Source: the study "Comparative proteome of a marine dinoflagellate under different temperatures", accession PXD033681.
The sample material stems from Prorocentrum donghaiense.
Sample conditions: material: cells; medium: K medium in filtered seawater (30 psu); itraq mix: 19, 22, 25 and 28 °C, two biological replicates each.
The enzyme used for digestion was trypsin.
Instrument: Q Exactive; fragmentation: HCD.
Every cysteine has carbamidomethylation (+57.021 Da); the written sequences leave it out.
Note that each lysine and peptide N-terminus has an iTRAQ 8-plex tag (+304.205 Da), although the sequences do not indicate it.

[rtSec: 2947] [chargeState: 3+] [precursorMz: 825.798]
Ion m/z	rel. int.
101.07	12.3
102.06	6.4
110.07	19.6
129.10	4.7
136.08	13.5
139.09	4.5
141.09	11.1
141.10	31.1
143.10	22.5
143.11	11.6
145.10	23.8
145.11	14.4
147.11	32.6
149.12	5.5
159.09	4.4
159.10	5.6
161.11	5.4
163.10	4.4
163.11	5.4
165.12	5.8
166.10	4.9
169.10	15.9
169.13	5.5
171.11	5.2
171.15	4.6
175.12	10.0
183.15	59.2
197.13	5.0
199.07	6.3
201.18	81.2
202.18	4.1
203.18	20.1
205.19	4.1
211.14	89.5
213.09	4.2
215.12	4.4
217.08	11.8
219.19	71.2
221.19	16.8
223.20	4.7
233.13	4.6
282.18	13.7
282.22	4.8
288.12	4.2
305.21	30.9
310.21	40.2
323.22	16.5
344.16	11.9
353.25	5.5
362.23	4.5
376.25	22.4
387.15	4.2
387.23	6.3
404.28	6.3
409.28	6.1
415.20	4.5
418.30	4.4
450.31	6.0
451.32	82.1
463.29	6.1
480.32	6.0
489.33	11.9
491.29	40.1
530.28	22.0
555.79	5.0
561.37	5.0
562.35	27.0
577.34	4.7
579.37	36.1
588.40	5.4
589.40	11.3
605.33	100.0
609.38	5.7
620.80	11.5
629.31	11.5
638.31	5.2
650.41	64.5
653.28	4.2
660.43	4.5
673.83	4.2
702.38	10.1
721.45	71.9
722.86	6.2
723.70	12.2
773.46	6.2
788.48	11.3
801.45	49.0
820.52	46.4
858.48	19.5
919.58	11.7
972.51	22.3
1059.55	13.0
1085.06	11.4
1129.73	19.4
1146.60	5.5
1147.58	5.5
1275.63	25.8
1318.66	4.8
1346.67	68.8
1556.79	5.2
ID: WNPVGNSSEAPLVVAAQK 99%
Elemental formula: C97[13C]14H179N29[15N]2O32 | Theoretical neutral mass: 2474.3743 Da | From protein: P-type Ca(2+) transporter (PCOR1329_LOCUS32788, A0ABN9SUV8) | Protein positions: 401-418
Ions assigned: 451.32 (y1) | 579.37 (y2) | 650.41 (y3) | 721.45 (y4) | 820.52 (y5) | 919.58 (y6) | 1129.73 (y8) | 491.29 (b1) | 605.33 (b2) | 702.38 (b3) | 801.45 (b4) | 858.48 (b5) | 972.51 (b6) | 1059.55 (b7) | 1146.60 (b8) | 1275.63 (b9) | 1346.67 (b10) | 1556.79 (b12) | 561.37 (y2-H2O) | 562.35 (y2-NH3) | 463.29 (a1) | 577.34 (a2) | 773.46 (a4) | 141.10 (int AP-CO) | 169.10 (int AP) | 169.13 (int PV-CO) | 171.11 (int VA) | 183.15 (int PL-CO) | 197.13 (int PV) | 199.07 (int SE-H2O) | 211.14 (int PL) | 217.08 (int SE) | 282.18 (int APL) | 288.12 (int SEA) | 310.21 (int PLV) | 409.28 (int PLVV) | 480.32 (int PLVVA) | 101.07 (Imm-Q) | 102.06 (Imm-E) | 159.09 (Imm-W) | 305.21 (tag ion)